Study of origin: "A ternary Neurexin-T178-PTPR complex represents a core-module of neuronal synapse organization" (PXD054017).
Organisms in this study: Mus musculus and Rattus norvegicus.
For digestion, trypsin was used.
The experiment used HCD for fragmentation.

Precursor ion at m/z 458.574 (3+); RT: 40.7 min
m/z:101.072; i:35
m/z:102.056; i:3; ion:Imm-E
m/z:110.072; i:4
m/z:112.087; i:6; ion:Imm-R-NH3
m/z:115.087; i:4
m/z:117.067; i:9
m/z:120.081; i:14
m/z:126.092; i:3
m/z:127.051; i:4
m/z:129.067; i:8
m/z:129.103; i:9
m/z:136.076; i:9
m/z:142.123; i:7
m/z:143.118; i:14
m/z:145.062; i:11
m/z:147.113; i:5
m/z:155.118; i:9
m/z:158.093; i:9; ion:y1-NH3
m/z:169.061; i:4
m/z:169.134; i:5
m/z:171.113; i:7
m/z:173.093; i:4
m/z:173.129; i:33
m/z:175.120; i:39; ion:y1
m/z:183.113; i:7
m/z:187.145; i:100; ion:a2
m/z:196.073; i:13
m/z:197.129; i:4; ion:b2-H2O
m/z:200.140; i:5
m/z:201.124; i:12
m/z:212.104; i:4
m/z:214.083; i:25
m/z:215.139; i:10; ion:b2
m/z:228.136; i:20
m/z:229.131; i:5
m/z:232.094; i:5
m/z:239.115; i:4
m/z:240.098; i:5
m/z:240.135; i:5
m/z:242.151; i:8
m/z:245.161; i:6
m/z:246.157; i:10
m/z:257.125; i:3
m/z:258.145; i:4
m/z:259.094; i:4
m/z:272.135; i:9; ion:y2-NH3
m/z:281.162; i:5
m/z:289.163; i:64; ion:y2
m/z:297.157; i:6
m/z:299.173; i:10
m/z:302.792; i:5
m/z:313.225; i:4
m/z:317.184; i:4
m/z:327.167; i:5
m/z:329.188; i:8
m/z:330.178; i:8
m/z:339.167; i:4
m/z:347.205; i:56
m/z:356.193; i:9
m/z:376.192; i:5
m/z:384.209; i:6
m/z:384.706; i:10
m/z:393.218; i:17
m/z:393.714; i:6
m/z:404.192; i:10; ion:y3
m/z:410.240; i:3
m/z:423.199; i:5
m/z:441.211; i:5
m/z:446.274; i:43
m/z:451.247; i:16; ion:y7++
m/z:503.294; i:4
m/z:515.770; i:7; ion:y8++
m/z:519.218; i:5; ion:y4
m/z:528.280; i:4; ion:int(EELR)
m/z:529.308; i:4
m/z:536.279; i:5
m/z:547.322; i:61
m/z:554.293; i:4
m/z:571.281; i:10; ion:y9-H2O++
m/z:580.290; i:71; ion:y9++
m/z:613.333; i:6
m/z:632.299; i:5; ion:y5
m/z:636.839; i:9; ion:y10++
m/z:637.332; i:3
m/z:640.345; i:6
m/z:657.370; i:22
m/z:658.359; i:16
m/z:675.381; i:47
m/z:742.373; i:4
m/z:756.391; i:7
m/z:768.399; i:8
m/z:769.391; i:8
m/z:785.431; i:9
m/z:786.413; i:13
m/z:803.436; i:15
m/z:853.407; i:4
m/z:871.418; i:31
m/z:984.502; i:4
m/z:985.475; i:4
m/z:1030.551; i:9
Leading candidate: TIEELRLDDNR
Conf.: 0.50
Other contenders: TLEELRLDDNR (0.50)
I/L variants: identical fragment masses.
Measured neutral mass: 1372.700 Da
Probable second peptide in the scan: GSSLGGLQQTVTAR (3+, m/z 458.92): b2 145.062, b3 232.094, y2 246.157, y3 347.205, y4 446.274, y5 547.322, y6 675.381, y7 803.436